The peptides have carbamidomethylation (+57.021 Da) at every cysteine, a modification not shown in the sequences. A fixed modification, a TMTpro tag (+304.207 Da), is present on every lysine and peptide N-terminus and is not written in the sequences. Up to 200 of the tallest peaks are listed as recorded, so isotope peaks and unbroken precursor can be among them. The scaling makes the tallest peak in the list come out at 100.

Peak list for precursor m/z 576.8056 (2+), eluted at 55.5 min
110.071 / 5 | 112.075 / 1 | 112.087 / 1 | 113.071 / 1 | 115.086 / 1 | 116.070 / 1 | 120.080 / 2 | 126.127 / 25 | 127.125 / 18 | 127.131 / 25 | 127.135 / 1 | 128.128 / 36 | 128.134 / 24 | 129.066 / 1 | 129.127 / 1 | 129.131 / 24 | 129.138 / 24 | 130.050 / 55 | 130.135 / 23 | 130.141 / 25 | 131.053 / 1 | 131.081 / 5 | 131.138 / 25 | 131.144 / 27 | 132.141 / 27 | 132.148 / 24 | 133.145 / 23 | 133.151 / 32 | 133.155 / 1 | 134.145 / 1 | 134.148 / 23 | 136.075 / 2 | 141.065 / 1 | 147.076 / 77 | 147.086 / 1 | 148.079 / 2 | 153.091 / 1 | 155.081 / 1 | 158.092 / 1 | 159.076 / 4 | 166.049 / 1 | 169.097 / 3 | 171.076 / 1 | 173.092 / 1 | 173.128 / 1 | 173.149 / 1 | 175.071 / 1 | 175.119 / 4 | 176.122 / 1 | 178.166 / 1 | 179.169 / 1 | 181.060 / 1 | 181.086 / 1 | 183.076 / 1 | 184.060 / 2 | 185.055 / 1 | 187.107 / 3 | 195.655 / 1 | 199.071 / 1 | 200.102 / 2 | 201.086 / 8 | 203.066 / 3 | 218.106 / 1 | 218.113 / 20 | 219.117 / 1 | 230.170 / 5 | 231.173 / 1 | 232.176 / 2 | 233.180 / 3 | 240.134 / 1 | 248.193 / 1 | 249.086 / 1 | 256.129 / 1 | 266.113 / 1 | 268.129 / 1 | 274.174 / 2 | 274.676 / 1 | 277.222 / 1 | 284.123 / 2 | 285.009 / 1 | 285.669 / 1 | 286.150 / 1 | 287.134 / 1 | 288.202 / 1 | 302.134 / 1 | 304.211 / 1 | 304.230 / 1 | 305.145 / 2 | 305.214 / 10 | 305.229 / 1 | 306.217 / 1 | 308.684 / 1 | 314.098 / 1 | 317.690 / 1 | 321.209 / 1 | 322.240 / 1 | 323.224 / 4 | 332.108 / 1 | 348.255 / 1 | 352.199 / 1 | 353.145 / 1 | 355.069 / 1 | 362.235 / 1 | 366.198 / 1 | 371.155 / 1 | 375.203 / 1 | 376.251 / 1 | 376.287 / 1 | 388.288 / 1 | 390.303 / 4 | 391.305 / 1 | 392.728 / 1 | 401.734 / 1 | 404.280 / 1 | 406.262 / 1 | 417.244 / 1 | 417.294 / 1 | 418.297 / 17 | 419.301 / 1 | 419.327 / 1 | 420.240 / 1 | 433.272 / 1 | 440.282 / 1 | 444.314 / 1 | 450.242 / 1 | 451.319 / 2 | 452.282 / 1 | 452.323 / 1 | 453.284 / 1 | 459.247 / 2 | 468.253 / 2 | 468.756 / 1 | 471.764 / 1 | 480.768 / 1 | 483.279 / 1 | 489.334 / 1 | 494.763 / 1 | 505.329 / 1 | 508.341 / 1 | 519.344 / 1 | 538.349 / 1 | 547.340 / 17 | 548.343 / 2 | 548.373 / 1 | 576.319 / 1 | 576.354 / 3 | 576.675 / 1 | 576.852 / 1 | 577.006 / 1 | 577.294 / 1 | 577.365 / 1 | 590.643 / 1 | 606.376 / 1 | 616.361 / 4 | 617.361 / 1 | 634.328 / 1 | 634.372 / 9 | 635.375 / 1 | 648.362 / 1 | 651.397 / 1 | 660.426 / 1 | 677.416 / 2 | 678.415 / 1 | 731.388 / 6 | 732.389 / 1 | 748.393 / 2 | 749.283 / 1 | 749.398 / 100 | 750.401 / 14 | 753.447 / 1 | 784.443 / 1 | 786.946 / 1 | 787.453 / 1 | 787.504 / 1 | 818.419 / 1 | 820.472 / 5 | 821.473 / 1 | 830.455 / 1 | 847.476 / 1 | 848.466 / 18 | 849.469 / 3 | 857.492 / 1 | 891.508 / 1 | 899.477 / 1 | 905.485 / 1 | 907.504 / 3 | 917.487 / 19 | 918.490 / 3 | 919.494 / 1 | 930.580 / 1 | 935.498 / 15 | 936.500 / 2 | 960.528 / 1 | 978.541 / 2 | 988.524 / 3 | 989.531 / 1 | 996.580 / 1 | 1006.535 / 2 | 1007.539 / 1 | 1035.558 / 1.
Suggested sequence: LESDVSAQ
How sure: high
PTMs: only the fixed ones | Chemical formula: C42[13C]7H82N10[15N]2O19 | Calculated mass: 1151.5995 Da | Precursor mass error: -2.4 ppm | Matched intensity: 84% | Bond coverage: 7 of 7 | From protein: Fibrinogen beta chain (FGB, P02675) | Protein's organism: Homo sapiens | Precursor neutral mass: 1151.597 Da | Peptide ends: one end was not made by the enzyme
Ions assigned: 749.398: b4, 147.076: y1, 128.128: tag reporter, 133.151: tag reporter, 131.144: tag reporter, 132.141: tag reporter, 131.138: tag reporter, 127.131: tag reporter, 130.141: tag reporter, 126.127: tag reporter, 129.131: tag reporter, 132.148: tag reporter, 128.134: tag reporter, 129.138: tag reporter, 134.148: tag reporter, 133.145: tag reporter, 130.135: tag reporter, 218.113: y2, 917.487: b6-H2O, 848.466: b5, 127.125: tag reporter, 418.297: b1, 547.340: b2, 935.498: b6, 750.401: b4 isotope, 305.214: whole tag, 634.372: b3, 201.086: y2-NH3, 731.388: b4-H2O, 131.081: int(SA-CO), 820.472: a5, 159.076: int(SA), 390.303: a1, 616.361: b3-H2O, 907.504: a6, 918.490: b6-H2O isotope, 187.107: int(VS), 169.097: int(VS-H2O), 849.469: b5 isotope, 988.524: b7-H2O, 203.066: int(SD), 284.123: int(SDV-H2O), 1006.535: b7, 978.541: a7, 305.145: y3, 936.500: b6 isotope, 548.343: b2 isotope, 148.079: y1 isotope, 200.102: y2-H2O, 419.301: b1 isotope, 519.344: a2, 635.375: b3 isotope, 606.376: a3, 821.473: a5 isotope, 129.066: y1-H2O, 732.389: b4-H2O isotope, 617.361: b3-H2O isotope, 287.134: y3-H2O, 141.065: int(SA-H2O), 306.217: whole tag isotope, 219.117: y2 isotope, 185.055: int(SD-H2O), 175.071: int(SD-CO), 332.108: int(ESD), 314.098: int(ESD-H2O), 989.531: b7-H2O isotope, 302.134: int(SDV), 133.155: tag reporter, 134.145: tag reporter, 129.127: tag reporter, 830.455: b5-H2O, 391.305: a1 isotope, 127.135: tag reporter, 1007.539: b7 isotope, 919.494: b6-H2O 2nd isotope

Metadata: This sample is of Homo sapiens origin. Protease used: trypsin. The fragmentation method was HCD, and the measurements were made on Orbitrap Exploris 480.